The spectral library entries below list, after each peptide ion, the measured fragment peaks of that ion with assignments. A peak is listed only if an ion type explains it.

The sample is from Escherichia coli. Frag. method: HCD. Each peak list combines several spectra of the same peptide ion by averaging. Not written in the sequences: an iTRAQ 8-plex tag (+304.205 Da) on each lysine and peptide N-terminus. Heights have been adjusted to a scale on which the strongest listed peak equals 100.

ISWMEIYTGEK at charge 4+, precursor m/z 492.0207
(102.056 30) immonium E|(104.054 25) immonium M|(136.077 100) immonium Y|(141.067 5) TG-H2O internal
(159.078 14) TG internal|(159.093 54) immonium W|(187.072 6) GE internal|(215.141 13) EI-CO internal
(233.097 6) ME-CO internal|(237.125 7) YT-CO internal|(243.136 4) EI internal|(246.124 10) SW-CO internal
(247.107 4) YT-H2O internal|(261.095 28) ME internal|(265.120 4) YT internal|(274.120 16) SW internal
(305.212 23) cleaved tag|(418.296 45) b1|(451.318 46) y1|(487.319 14) b2-H2O
(505.329 21) b2|(562.350 4) y2-H2O|(580.360 7) y2|(637.383 22) y3
(673.397 6) b3-H2O|(691.406 10) b3|(738.430 12) y4|(822.445 7) b4
(951.494 17) b5
Match confidence: very strong

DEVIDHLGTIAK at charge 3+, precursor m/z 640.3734
(102.055 2) immonium E|(110.072 100) immonium H|(223.156 3) HL-CO internal|(225.098 7) DH-CO internal
(229.119 3) EV internal|(251.150 3) HL internal|(253.094 5) DH internal|(305.210 7) cleaved tag
(366.177 3) IDH internal|(420.237 12) b1|(451.316 18) y1|(498.259 2) b6-H2O²⁺
(507.264 25) b6²⁺|(521.285 2) a2|(522.354 17) y2|(549.280 14) b2
(563.806 4) b7²⁺|(592.316 6) b8²⁺|(620.353 4) a3|(633.834 10) b9-H2O²⁺
(635.438 5) y3|(642.840 2) b9²⁺|(648.349 18) b3|(736.486 4) y4
(761.433 8) b4|(775.498 3) y5-H2O|(793.507 19) y5|(876.460 46) b5
(906.592 5) y6|(1013.518 4) b6
Match confidence: very strong